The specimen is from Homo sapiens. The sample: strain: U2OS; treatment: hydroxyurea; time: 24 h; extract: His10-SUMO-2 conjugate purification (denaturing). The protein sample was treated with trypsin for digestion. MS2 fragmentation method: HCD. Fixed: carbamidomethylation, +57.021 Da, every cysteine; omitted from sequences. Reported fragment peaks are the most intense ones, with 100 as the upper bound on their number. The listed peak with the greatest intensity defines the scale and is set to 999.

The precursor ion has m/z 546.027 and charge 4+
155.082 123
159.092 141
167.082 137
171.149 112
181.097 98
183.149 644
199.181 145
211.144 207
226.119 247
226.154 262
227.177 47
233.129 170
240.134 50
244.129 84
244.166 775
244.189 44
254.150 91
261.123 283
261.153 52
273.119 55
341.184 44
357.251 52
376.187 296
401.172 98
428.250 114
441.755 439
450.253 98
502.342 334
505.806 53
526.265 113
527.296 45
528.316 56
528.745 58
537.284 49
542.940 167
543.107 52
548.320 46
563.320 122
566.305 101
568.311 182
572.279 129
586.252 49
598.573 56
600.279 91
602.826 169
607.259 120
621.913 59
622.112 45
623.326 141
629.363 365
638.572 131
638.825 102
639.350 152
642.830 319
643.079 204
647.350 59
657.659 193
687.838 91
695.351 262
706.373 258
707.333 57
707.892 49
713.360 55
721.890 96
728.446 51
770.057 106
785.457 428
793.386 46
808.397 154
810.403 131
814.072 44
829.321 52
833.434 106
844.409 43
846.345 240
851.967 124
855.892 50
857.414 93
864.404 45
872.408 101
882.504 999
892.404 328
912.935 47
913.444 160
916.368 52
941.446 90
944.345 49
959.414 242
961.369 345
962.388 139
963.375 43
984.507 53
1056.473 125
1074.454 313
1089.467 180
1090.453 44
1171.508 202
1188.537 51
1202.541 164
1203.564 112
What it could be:
1) PLQDREAMDDKPGVSGQLPK | good, 90%
Mods: none
Monoisotopic mass: 2180.0896 Da
Matched intensity: 42%
Backbone bonds with an ion: 11 of 19
From protein: Zinc finger and BTB domain-containing protein 21 (ZBTB21, Q9ULJ3)
Taxon: Homo sapiens
Interpreted peaks:
- 183.15: a2
- 211.14: b2
- 226.12: GVS-H2O internal
- 226.15: y2-H2O
- 244.13: GVS internal
- 244.17: y2
- 254.15: PGV internal
- 273.12: SGQ internal
- 341.18: DKP internal
- 357.25: y3
- 441.76: y9^2
- 505.81: y10^2
- 526.27: PGVSGQ internal
- 528.75: b9^2
- 563.32: y11^2
- 586.25: b10^2
- 629.36: y6
- 657.66: y18^3
- 695.35: y19^3
- 713.36: y14-NH3^2
- 785.46: y8
- 793.39: b7-NH3
- 810.40: b7
- 882.50: y9
- 912.94: b17^2
- 913.44: y17-NH3^2
- 941.45: b8
- 1056.47: b9
- 1171.51: b10